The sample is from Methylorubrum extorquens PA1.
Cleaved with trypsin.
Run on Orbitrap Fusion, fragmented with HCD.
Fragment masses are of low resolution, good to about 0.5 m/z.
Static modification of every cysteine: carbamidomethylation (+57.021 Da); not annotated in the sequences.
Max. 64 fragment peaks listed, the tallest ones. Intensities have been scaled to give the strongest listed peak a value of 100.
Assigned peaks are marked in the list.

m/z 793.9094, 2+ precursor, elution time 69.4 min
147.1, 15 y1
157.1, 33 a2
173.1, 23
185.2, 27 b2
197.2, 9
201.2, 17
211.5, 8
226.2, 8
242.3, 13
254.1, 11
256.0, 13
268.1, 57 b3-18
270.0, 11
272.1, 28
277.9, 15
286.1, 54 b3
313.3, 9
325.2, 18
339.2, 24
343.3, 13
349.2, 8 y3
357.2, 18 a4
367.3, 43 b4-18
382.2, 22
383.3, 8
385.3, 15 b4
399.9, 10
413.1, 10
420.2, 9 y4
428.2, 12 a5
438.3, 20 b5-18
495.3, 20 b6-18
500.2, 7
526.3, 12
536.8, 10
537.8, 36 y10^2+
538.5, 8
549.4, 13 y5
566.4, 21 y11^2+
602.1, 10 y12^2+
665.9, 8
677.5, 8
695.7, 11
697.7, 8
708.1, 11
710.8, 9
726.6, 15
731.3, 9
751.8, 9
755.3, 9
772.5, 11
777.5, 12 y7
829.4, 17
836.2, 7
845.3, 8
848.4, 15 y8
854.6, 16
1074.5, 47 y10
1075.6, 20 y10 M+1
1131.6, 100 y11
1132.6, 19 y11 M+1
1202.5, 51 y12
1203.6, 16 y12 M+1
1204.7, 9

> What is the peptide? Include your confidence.
AITVAGPEADIEAAMK
Chance of being right: 0.99

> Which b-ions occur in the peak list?
b2, b3 and b4.